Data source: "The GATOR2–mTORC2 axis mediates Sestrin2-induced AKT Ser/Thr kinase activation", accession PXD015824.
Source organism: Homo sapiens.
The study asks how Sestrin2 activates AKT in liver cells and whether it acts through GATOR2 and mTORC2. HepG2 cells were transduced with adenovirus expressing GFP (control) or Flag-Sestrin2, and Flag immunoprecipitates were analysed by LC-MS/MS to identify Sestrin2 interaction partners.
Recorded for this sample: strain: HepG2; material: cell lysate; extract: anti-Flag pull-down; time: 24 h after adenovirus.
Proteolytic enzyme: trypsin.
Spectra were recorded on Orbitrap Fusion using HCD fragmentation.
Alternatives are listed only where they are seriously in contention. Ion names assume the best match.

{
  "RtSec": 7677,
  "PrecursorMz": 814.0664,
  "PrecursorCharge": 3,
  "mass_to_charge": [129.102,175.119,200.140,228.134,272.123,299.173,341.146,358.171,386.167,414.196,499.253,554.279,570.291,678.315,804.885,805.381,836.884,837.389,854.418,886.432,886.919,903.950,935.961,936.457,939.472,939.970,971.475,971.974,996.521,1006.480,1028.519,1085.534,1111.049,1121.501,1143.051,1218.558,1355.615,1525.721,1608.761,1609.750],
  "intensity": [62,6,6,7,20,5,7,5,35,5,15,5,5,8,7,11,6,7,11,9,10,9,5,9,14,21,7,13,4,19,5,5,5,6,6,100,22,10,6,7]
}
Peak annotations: 175.119 (y1), 1006.480 (y7), 1121.501 (y8), 1218.558 (y9), 1355.615 (y10), 678.315 (y10++), 1525.721 (y12), 836.884 (y13++), 886.432 (y14++), 935.961 (y15++), 971.475 (y16++), 272.123 (b2), 386.167 (b3), 499.253 (b4), 570.291 (b5), 1608.761 (y13-CH4SO), 804.885 (y13-CH4SO++), 854.418 (y14-CH4SO++), 903.950 (y15-CH4SO++), 939.472 (y16-CH4SO++), 129.102 (a1), 358.171 (a3), 200.140 (int(NL-CO)), 228.134 (int(NL)), 299.173 (int(NLA)), 414.196 (int(DNLA)), 805.381 (y13-CH4SO++ iso1), 837.389 (y13++ iso1), 936.457 (y15++ iso1), 939.970 (y16-CH4SO++ iso1), 971.974 (y16++ iso1)
Sequence: [Carbamidomethyl]-VDNLAVVM[Oxidation]GLHPDYFTSFWR
Posterior probability: 65%
Runners-up: VD[Carbamidomethyl]NLAVVM[Oxidation]GLHPDYFTSFWR - 5%
The doubt is over which residue is modified.